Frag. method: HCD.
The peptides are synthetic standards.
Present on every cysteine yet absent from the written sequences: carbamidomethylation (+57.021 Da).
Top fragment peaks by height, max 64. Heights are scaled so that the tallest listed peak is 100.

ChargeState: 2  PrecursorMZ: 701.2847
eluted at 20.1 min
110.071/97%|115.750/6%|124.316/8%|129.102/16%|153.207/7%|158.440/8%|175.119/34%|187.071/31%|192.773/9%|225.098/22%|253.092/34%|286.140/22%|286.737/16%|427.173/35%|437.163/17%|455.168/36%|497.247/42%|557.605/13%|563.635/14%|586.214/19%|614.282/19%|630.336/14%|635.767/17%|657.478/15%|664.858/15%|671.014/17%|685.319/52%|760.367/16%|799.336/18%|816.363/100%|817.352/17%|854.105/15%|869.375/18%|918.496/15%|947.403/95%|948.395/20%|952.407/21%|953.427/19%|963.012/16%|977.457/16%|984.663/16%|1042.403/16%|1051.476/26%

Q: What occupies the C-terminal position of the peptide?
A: R = arginine.

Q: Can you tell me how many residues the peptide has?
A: The peptide has 12 residues.

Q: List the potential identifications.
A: MADHMMAMNHGR
Probability correct: 0.99

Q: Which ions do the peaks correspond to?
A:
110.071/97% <immonium H>|115.750/6% <unassigned>|124.316/8% <unassigned>|129.102/16% <unassigned>|153.207/7% <unassigned>|158.440/8% <unassigned>|175.119/34% <y1>|187.071/31% <int(AD)>|192.773/9% <unassigned>|225.098/22% <int(DH-CO)>|253.092/34% <int(DH)>|286.140/22% <unassigned>|286.737/16% <unassigned>|427.173/35% <a4>|437.163/17% <b4-H2O>|455.168/36% <b4>|497.247/42% <unassigned>|557.605/13% <unassigned>|563.635/14% <unassigned>|586.214/19% <b5>|614.282/19% <y5>|630.336/14% <unassigned>|635.767/17% <y11 2+>|657.478/15% <unassigned>|664.858/15% <unassigned>|671.014/17% <unassigned>|685.319/52% <y6>|760.367/16% <unassigned>|799.336/18% <y7-NH3>|816.363/100% <y7>|817.352/17% <unassigned>|854.105/15% <unassigned>|869.375/18% <unassigned>|918.496/15% <unassigned>|947.403/95% <y8>|948.395/20% <unassigned>|952.407/21% <unassigned>|953.427/19% <unassigned>|963.012/16% <unassigned>|977.457/16% <unassigned>|984.663/16% <unassigned>|1042.403/16% <unassigned>|1051.476/26% <unassigned>

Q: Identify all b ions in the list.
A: b4 and b5.

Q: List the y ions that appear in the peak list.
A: y1, y5, y6, y7, y8 and y11.

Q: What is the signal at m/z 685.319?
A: m/z 685.319, ion y6, the last 6 residues (AMNHGR), charge 1+.

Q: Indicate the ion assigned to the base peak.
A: The annotation at m/z 816.363 is y7, which stands for the last 7 residues (MAMNHGR), charge 1+.